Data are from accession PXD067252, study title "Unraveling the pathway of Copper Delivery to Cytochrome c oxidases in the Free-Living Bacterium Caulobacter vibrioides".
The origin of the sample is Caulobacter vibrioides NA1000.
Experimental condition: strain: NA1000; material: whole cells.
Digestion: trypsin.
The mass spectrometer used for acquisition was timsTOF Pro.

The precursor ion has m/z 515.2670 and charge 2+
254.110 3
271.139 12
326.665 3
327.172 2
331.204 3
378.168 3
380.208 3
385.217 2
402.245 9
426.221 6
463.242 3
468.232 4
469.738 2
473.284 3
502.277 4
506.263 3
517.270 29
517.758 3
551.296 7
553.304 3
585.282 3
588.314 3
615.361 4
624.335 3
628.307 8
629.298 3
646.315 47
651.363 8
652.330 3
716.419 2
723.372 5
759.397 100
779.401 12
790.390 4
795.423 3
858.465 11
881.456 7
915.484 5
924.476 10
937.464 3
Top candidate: NGVLEDNLR
Match confidence: confident, 99%
Modified residues: none | Formula: C42H72N14O16 | Precursor mass error: -5.5 ppm | Share of listed intensity explained: 65% | Protein match: L-lysine/L-arginine carboxypeptidase (CCNA_02754, A0A0H3CAM5) | Species: Caulobacter vibrioides
Fragment assignments: 254.110 [b3-NH3], 271.139 [b3], 385.217 [y3-NH3], 402.245 [y3], 506.263 [p-H2O^2], 517.270 [y4], 628.307 [y5-H2O], 646.315 [y5], 759.397 [y6], 858.465 [y7], 915.484 [y8]
Another precursor seems to contribute: FRPNHAVDPVEANALHGGR (4+, m/z 515.02): 426.221 [y4], 652.330 [b5], 795.423 [y8], 937.464 [b8]